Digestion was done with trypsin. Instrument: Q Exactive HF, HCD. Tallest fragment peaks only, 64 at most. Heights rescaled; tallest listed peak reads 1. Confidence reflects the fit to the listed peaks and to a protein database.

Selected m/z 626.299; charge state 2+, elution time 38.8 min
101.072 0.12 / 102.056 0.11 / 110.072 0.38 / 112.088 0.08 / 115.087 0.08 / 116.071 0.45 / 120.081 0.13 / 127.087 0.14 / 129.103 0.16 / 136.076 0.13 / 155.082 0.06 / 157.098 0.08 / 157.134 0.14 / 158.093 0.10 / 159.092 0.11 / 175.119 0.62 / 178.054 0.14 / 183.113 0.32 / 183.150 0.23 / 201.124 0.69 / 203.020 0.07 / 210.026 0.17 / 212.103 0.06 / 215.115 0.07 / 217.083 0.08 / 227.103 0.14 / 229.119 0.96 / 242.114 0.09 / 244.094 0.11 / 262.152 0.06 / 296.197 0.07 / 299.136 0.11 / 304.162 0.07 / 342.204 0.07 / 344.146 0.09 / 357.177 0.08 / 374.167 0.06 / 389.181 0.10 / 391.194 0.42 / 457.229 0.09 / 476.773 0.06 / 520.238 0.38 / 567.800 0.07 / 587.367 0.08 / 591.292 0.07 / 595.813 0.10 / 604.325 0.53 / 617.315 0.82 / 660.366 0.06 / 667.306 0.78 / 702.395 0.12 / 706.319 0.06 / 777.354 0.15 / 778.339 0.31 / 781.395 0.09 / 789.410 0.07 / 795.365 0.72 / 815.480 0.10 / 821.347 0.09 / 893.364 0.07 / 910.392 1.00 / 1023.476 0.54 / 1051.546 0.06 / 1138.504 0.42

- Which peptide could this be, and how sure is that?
  LDLDQFESER
Posterior probability: 99%

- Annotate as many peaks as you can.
  910.392 [y(7)] | 229.119 [b(2)] | 667.306 [y(5)] | 795.365 [y(6)] | 201.124 [a(2)] | 175.119 [y(1)] | 1023.476 [y(8)] | 1138.504 [y(9)] | 391.194 [y(3)] | 520.238 [y(4)] | 778.339 [y(6)-NH3] | 777.354 [y(6)-H2O] | 120.081 [Imm-F] | 101.072 [Imm-Q] | 244.094 [internal DQ] | 102.056 [Imm-E] | 158.093 [y(1)-NH3] | 389.181 [y(6)-H2O²⁺] | 344.146 [internal DLD] | 457.229 [b(4)] | 357.177 [internal LDQ] | 217.083 [internal ES] | 112.088 [Imm-R-NH3] | 304.162 [y(2)] | 893.364 [y(7)-NH3] | 342.204 [b(3)] | 374.167 [y(3)-NH3]

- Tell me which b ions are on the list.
  b2, b3 and b4.

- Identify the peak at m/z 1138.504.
  Peak at m/z 1138.504, assigned y(9): the last 9 residues (DLDQFESER), charge 1+.

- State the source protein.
  Outer membrane protein OprM (oprM, A0A0S4KS28), residues 211 to 220.